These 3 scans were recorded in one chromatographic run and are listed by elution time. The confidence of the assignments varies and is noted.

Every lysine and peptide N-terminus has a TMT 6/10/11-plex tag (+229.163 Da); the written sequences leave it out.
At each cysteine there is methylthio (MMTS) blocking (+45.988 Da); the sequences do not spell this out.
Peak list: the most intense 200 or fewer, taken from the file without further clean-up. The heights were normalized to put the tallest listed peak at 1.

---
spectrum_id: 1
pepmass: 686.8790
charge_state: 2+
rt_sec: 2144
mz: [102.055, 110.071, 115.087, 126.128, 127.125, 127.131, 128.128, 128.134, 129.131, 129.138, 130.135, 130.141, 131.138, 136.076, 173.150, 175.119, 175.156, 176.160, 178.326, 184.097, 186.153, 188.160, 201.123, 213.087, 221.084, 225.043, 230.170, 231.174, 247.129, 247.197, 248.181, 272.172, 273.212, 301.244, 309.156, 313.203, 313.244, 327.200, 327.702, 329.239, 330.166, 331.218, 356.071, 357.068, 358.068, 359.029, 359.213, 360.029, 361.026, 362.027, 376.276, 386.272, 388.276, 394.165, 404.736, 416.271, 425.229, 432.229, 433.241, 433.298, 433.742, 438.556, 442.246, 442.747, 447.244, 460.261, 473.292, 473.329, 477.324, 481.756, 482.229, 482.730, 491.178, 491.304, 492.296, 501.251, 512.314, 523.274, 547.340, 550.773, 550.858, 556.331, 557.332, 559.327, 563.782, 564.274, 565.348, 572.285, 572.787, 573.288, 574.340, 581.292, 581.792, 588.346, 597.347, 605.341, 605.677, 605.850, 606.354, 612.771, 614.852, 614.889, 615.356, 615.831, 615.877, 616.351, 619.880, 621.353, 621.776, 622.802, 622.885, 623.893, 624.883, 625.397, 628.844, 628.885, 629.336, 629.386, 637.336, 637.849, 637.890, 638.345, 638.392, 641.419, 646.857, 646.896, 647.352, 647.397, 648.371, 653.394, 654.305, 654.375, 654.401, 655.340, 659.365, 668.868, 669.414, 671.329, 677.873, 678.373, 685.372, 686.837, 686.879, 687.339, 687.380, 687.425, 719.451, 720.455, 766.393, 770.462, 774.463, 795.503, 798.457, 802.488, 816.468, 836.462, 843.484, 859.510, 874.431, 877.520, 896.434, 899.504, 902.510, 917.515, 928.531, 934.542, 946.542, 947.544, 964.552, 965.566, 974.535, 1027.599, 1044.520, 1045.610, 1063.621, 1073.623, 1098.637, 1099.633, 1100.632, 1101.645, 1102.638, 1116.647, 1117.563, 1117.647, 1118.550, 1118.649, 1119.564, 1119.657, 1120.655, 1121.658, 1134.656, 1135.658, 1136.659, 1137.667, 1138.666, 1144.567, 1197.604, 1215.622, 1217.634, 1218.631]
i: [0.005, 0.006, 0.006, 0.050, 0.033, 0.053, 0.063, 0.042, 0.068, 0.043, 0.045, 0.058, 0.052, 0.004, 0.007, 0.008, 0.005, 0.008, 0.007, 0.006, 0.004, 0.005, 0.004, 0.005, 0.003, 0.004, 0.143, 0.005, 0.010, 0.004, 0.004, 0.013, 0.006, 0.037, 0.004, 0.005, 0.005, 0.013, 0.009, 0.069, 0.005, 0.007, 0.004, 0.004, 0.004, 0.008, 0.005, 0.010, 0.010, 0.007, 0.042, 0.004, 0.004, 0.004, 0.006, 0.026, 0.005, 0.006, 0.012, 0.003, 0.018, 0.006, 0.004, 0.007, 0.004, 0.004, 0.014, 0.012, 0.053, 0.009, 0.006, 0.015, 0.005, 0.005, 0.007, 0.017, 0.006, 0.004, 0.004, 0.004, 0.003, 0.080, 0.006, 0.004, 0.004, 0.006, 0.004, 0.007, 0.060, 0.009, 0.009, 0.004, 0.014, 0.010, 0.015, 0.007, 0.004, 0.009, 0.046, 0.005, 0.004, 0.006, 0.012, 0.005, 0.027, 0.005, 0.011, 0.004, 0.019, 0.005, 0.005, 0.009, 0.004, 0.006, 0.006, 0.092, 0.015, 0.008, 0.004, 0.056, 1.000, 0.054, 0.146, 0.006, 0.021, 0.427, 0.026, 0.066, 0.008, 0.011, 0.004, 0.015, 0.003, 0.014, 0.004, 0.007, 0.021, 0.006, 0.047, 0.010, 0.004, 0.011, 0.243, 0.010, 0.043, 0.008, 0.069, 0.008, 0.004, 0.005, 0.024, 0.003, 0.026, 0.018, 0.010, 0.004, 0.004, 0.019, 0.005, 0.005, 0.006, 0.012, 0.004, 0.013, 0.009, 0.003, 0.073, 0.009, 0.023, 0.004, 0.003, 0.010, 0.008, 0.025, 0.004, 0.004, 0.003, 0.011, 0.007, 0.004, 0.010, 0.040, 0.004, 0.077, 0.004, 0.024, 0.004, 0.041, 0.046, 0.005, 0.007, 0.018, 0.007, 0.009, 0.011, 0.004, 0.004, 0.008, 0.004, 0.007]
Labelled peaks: 102.055 (imm(E)), 126.128 (reporter ion), 127.125 (reporter ion), 127.131 (reporter ion), 128.128 (reporter ion), 128.134 (reporter ion), 129.131 (reporter ion), 129.138 (reporter ion), 130.135 (reporter ion), 130.141 (reporter ion), 131.138 (reporter ion), 230.170 (whole tag), 231.174 (whole tag iso1), 301.244 (a1), 329.239 (b1), 376.276 (y1), 388.276 (a2), 416.271 (b2), 473.292 (b3), 477.324 (y2), 556.331 (b4-H3PO4), 557.332 (b4-H3PO4 iso1), 637.890 (precursor-H3PO4^2), 638.392 (precursor-H3PO4^2 iso1), 654.305 (b4), 669.414 (b5-H3PO4), 677.873 (precursor-H2O^2), 678.373 (precursor-H2O^2 iso1), 686.879 (precursor^2), 687.380 (precursor^2 iso1), 719.451 (y4), 720.455 (y4 iso1), 798.457 (b6-H3PO4), 802.488 (y5-H3PO4), 859.510 (y6-H3PO4), 896.434 (b6), 899.504 (b7-H3PO4), 946.542 (y7-H3PO4), 947.544 (y7-H3PO4 iso1), 1044.520 (y7)
Peptide call: VSGT[Phospho]LETK
Confidence: near certain, 99%

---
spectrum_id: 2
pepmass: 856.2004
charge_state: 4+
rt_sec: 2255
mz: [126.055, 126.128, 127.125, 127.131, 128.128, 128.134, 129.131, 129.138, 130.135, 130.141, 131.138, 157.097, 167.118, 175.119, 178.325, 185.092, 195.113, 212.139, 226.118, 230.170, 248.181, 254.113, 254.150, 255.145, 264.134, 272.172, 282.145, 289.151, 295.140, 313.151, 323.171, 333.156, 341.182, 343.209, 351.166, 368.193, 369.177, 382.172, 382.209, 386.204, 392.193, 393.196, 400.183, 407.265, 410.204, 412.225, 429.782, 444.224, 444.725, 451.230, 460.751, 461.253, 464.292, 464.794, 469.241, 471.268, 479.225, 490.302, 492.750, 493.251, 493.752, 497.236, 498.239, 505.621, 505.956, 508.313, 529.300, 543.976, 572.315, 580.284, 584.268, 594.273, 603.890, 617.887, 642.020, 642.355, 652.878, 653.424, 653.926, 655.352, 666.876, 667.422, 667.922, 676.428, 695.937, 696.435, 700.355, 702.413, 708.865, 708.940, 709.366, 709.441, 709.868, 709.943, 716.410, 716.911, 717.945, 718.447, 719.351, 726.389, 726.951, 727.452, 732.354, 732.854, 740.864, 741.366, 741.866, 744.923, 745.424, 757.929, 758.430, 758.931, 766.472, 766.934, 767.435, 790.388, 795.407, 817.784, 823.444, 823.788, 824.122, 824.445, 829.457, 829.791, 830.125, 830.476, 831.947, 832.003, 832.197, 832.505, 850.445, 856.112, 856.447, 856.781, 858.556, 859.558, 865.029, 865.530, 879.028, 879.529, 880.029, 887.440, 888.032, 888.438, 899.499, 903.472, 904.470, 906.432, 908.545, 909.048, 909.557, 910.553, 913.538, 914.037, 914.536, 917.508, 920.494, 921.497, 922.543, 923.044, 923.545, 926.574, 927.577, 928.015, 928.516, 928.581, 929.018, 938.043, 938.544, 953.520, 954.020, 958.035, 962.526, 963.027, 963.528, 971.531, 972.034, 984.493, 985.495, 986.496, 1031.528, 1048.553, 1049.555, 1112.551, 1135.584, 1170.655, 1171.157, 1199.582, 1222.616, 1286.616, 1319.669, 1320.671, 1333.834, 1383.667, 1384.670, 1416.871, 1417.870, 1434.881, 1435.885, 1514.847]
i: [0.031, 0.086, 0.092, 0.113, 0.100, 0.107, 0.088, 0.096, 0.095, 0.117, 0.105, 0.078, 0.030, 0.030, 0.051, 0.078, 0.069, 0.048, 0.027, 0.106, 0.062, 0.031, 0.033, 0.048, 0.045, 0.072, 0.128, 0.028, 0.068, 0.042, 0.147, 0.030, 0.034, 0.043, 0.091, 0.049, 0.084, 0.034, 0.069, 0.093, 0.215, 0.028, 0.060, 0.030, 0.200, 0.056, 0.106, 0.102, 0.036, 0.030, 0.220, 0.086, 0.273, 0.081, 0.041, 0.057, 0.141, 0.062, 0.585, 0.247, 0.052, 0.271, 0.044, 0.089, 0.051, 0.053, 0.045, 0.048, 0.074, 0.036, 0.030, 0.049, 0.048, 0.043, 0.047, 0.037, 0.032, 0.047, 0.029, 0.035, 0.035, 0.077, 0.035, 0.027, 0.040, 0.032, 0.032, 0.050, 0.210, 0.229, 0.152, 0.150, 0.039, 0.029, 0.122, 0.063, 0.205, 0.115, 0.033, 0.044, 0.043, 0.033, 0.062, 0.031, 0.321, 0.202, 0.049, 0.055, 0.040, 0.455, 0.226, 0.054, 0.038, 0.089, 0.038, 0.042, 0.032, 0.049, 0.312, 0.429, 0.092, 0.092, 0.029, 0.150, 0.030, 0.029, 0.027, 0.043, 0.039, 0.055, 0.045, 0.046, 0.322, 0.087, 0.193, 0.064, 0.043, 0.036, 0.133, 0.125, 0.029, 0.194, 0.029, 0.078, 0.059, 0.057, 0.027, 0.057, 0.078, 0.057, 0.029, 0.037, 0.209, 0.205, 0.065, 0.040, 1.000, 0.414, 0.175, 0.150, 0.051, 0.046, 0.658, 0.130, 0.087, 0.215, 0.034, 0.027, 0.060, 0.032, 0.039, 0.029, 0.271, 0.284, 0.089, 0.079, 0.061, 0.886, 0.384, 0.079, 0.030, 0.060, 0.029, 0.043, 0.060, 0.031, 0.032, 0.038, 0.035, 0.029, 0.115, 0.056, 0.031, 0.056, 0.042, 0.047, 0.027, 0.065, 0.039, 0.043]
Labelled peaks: 126.128 (reporter ion), 127.125 (reporter ion), 127.131 (reporter ion), 128.128 (reporter ion), 128.134 (reporter ion), 129.131 (reporter ion), 129.138 (reporter ion), 130.135 (reporter ion), 130.141 (reporter ion), 131.138 (reporter ion), 157.097 (internal SP-CO), 167.118 (internal PP-CO), 175.119 (y1), 185.092 (internal SP), 195.113 (internal PP), 226.118 (internal PQ), 230.170 (whole tag), 255.145 (y2-NH3), 264.134 (internal SPP-H2O), 272.172 (y2), 282.145 (internal SPP), 295.140 (internal PQS-H2O), 313.151 (internal PQS), 323.171 (internal PPQ), 343.209 (y3), 369.177 (internal SPPS), 400.183 (internal PSSQ), 407.265 (internal PPLV), 410.204 (internal PPQS), 412.225 (y8-CH4SO^2), 429.782 (b3^2), 444.224 (y8^2), 444.725 (y8^2 iso1), 460.751 (y9-CH4SO^2), 461.253 (y9-CH4SO^2 iso1), 464.292 (b4-H3PO4^2), 464.794 (b4-H3PO4^2 iso1), 471.268 (y4), 492.750 (y9^2), 493.251 (y9^2 iso1), 493.752 (y9^2 iso2), 497.236 (internal PPSSQ), 498.239 (internal PPSSQ iso1), 508.313 (internal PPLVT), 543.976 (b10^3), 572.315 (y5), 617.887 (b7-H3PO4^2), 655.352 (y6-CH4SO), 666.876 (b7^2), 667.422 (b8-H3PO4^2), 667.922 (b8-H3PO4^2 iso1), 708.865 (y14-CH4SO^2), 709.366 (y14-CH4SO^2 iso1), 709.868 (y14-CH4SO^2 iso2), 716.410 (b8^2), 716.911 (b8^2 iso1), 717.945 (b9-H3PO4^2), 718.447 (b9-H3PO4^2 iso1), 719.351 (y6), 726.389 (y7-CH4SO), 732.354 (y14-NH3^2), 732.854 (y14-NH3^2 iso1), 740.864 (y14^2), 741.366 (y14^2 iso1), 741.866 (y14^2 iso2), 757.929 (b9-H2O^2), 758.430 (b9-H2O^2 iso1), 758.931 (b9-H2O^2 iso2), 766.472 (b10-H3PO4^2), 766.934 (b9^2), 767.435 (b9^2 iso1), 790.388 (y7), 823.444 (y8-CH4SO), 824.445 (y8-CH4SO iso1), 858.556 (b3), 859.558 (b3 iso1), 879.028 (b12-H3PO4^2), 879.529 (b12-H3PO4^2 iso1), 880.029 (b12-H3PO4^2 iso2), 887.440 (y8), 888.438 (y8 iso1), 920.494 (y9-CH4SO), 921.497 (y9-CH4SO iso1), 922.543 (b13-H3PO4^2), 923.044 (b13-H3PO4^2 iso1), 923.545 (b13-H3PO4^2 iso2), 927.577 (b4-H3PO4), 928.015 (b12^2), 928.516 (b12^2 iso1), 928.581 (b4-H3PO4 iso1), 929.018 (b12^2 iso2), 962.526 (b13-H2O^2), 963.027 (b13-H2O^2 iso1), 963.528 (b13-H2O^2 iso2), 971.531 (b13^2), 972.034 (b13^2 iso1), 984.493 (y9), 985.495 (y9 iso1), 986.496 (y9 iso2), 1048.553 (y10-CH4SO), 1049.555 (y10-CH4SO iso1), 1112.551 (y10), 1135.584 (y11-CH4SO), 1170.655 (b18-H3PO4^2), 1171.157 (b18-H3PO4^2 iso1), 1199.582 (y11), 1222.616 (y12-CH4SO), 1286.616 (y12), 1319.669 (y13-CH4SO), 1320.671 (y13-CH4SO iso1), 1333.834 (b8-H3PO4), 1383.667 (y13), 1384.670 (y13 iso1), 1434.881 (b9-H3PO4), 1435.885 (b9-H3PO4 iso1), 1514.847 (b9-H2O)
Peptide call: RKDS[Phospho]PPLVTPPQSPPSSQPPAM[Oxidation]TQAPR
Confidence: near certain, 99%

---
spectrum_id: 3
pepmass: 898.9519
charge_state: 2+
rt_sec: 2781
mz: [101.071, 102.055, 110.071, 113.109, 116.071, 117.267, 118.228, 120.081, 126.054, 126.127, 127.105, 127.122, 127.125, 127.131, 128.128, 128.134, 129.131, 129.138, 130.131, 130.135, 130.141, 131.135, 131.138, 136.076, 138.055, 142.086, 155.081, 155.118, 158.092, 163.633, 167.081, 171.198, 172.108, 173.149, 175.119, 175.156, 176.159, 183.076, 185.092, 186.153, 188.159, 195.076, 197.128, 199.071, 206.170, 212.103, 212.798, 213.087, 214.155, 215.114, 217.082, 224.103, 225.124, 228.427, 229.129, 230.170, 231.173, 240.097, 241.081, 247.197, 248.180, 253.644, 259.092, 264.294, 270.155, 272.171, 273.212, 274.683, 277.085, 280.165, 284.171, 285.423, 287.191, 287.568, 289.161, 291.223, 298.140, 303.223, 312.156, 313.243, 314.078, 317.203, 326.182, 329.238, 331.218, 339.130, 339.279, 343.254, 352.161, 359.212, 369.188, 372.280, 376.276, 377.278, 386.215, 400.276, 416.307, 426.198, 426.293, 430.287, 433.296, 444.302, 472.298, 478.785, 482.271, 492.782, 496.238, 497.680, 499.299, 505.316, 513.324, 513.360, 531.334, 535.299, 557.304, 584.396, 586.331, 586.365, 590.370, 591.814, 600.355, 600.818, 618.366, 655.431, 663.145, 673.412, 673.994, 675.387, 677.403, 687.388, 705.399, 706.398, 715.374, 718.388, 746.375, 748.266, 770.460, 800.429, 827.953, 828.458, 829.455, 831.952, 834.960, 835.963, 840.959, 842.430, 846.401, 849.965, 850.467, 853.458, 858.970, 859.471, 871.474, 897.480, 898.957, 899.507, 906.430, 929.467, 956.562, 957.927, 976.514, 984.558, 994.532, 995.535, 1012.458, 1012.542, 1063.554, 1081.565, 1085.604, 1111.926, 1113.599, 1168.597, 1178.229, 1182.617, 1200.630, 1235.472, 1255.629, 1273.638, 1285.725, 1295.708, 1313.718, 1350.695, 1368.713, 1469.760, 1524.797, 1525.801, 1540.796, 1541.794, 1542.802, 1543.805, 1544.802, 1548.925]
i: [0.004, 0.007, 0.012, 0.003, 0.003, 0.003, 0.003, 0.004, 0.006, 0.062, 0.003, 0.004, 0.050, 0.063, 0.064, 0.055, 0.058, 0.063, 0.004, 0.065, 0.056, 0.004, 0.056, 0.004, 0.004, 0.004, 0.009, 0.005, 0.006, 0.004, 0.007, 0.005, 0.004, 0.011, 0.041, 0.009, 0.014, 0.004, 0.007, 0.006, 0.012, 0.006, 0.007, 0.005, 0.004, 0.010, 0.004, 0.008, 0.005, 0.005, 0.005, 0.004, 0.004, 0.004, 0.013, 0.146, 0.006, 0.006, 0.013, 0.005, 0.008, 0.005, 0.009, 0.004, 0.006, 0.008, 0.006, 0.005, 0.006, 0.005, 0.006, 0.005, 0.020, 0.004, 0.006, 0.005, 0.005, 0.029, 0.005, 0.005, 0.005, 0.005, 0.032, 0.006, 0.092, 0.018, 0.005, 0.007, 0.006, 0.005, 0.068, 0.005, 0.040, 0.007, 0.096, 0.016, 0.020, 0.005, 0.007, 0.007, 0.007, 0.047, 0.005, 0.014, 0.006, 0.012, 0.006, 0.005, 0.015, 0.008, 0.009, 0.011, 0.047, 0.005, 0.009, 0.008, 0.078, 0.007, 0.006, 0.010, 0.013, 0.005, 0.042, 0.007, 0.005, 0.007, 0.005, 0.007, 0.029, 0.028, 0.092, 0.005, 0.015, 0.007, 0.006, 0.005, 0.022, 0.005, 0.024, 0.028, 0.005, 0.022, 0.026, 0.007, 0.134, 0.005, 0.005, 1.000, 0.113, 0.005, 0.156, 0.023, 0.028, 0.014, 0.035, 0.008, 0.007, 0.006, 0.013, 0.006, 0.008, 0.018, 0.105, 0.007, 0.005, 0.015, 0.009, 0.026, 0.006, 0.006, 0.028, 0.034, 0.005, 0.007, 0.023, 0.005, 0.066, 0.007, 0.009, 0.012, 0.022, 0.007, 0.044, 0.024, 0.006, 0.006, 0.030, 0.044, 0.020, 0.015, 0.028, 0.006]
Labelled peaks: 102.055 (imm(E)), 126.127 (reporter ion), 127.122 (reporter ion), 127.125 (reporter ion), 127.131 (reporter ion), 128.128 (reporter ion), 128.134 (reporter ion), 129.131 (reporter ion), 129.138 (reporter ion), 130.131 (reporter ion), 130.135 (reporter ion), 130.141 (reporter ion), 131.135 (reporter ion), 131.138 (reporter ion), 155.081 (internal PG), 158.092 (y1-NH3), 167.081 (internal SP-H2O), 175.119 (y1), 185.092 (internal SP), 199.071 (internal ES-H2O), 212.103 (internal PGG), 215.114 (y2-NH3), 217.082 (internal ES), 230.170 (whole tag), 231.173 (whole tag iso1), 289.161 (y3), 303.223 (a1), 331.218 (b1), 369.188 (y4-NH3), 386.215 (y4), 416.307 (a2), 426.293 (b2-H2O), 444.302 (b2), 482.271 (y5-NH3), 499.299 (y5), 513.324 (b3-H2O), 531.334 (b3), 586.331 (y6), 590.370 (a4), 600.355 (b4-H2O), 618.366 (b4), 677.403 (a5), 687.388 (b5-H2O), 705.399 (b5), 706.398 (b5 iso1), 715.374 (y7), 828.458 (y8), 829.455 (y8 iso1), 849.965 (precursor-H3PO4^2), 850.467 (precursor-H3PO4^2 iso1), 871.474 (b7-H3PO4), 898.957 (precursor^2), 984.558 (b8-H3PO4), 994.532 (y10-H3PO4), 995.535 (y10-H3PO4 iso1), 1081.565 (y11-H3PO4), 1113.599 (b9-H3PO4), 1168.597 (y12-H3PO4), 1200.630 (b10-H3PO4), 1255.629 (y13-H3PO4), 1313.718 (b11-H3PO4), 1368.713 (y14-H3PO4), 1524.797 (b14-H3PO4), 1525.801 (b14-H3PO4 iso1)
Peptide call: TISSSPS[Phospho]IESLPGGR
Confidence: toss-up, 60%
Not ruled out: TISSS[Phospho]PSIESLPGGR - toss-up, 40%
Same sequence; the site is what is uncertain.

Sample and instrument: Organism of origin: Mus musculus. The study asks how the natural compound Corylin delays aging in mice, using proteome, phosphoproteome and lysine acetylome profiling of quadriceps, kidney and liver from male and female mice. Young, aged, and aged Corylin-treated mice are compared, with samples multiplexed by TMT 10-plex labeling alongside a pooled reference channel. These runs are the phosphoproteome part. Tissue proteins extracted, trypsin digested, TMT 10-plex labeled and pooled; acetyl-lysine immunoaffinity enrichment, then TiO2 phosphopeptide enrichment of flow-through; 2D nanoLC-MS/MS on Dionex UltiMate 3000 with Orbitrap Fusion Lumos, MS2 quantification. Conditions of this sample: strain: C57BL/6J; material: quadriceps muscle; extract: TiO2 phosphopeptide enrichment (acetyl-lysine flow-through); sex: male; mixed groups: young, aged, aged + Corylin, pooled reference. Cleavage enzyme: trypsin. The instrument in this experiment was Orbitrap Fusion Lumos.